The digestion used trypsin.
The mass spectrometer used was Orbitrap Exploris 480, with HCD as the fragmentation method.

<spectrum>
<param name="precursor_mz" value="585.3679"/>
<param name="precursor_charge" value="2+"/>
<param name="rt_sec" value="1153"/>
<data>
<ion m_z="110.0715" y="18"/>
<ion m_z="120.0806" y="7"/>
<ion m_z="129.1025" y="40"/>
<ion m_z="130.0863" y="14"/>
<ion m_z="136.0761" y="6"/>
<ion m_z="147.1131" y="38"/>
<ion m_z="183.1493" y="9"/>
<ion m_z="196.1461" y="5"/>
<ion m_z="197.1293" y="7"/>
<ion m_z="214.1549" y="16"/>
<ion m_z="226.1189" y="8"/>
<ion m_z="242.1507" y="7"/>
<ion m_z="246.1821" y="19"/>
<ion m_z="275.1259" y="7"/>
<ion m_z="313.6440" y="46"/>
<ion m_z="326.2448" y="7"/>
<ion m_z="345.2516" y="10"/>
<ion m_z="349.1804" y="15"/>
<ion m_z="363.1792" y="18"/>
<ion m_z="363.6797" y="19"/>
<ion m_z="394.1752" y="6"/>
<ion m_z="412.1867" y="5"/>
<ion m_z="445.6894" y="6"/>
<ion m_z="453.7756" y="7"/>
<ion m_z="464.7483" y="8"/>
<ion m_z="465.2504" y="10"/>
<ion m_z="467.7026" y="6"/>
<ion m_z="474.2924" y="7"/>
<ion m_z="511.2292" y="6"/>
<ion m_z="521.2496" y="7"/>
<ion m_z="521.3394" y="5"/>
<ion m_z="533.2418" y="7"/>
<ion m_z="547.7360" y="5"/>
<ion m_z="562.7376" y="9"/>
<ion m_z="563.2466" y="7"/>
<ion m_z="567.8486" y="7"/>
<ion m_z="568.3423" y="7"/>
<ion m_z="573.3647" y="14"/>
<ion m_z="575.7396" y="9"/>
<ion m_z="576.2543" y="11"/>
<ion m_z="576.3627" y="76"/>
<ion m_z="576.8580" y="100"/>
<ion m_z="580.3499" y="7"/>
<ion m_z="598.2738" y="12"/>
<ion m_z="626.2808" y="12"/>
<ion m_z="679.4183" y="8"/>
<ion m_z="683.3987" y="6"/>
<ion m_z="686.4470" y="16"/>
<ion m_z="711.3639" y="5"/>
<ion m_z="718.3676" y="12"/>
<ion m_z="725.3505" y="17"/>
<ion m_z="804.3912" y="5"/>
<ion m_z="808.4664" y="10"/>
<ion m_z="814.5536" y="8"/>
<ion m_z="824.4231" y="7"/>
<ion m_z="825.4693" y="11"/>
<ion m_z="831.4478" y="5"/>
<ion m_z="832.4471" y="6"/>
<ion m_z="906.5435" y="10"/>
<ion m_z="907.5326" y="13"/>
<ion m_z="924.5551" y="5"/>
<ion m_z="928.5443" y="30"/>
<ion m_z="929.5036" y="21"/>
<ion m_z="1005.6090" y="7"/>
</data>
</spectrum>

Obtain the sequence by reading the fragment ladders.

The precursor at m/z 585.3679, charge 2+, has a neutral mass of 1168.721 Da.

The y ladder begins at 19.018 (water plus a proton) and is read from the C-terminus:
y1 147.1131: +128.0953 = K
y2 246.1821: +99.0690 = V
y3 345.2516: +99.0695 = V
y4 474.2924: +129.0408 = E
y5 573.3647: +99.0723 = V
y6 686.4470: +113.0823 = L/I
Step from the final y ion to the whole peptide (MH+): 483.28 = a gap (residues unknown)

b ions, from the N-terminus, starting at a proton (1.007):
b2 242.1507: +241.1434 = perhaps L/I + Q (order unknown)
b ion 924.5551: +682.4044 = a gap (residues unknown)
From the last b ion to the whole peptide (MH+ - H2O): 227.16 = perhaps K + V (order unknown)

The complement of y 686.4470 lies 242.14 from b 242.1507: perhaps E + L/I, or K + N (order unknown)

From these steps alone: (241.1434 Da)(242.14 Da)LVEVVK. Mass does not tell L from I, so L stands for either.

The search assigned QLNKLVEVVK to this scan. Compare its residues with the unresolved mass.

The gap of 241.1434 is QL, calculated 241.143.
The gap of 242.14 is NK, calculated 242.138.
Peptide mass: 1168.718 Da (calculated).

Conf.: confident, 99%
Matched peaks: 129.1025 [y1-H2O], 130.0863 [y1-NH3], 147.1131 [y1], 214.1549 [a2], 242.1507 [b2], 246.1821 [y2], 345.2516 [y3], 453.7756 [b8-H2O²⁺], 474.2924 [y4], 521.3394 [y9²⁺], 573.3647 [y5], 576.3627 [p-H2O²⁺], 576.8580 [p-NH3²⁺], 580.3499 [b5-NH3], 679.4183 [b6-NH3], 686.4470 [y6], 808.4664 [b7-NH3], 906.5435 [b8-H2O], 907.5326 [b8-NH3], 924.5551 [b8], 1005.6090 [b9-H2O]
Likely co-fragmented peptide: HHHVDVVPIEEEIAK/3 at m/z 584.64, with 275.1259 [b2], 412.1867 [b3], 626.2808 [b5], 718.3676 [y6], 725.3505 [b6], 824.4231 [b7], 831.4478 [y7]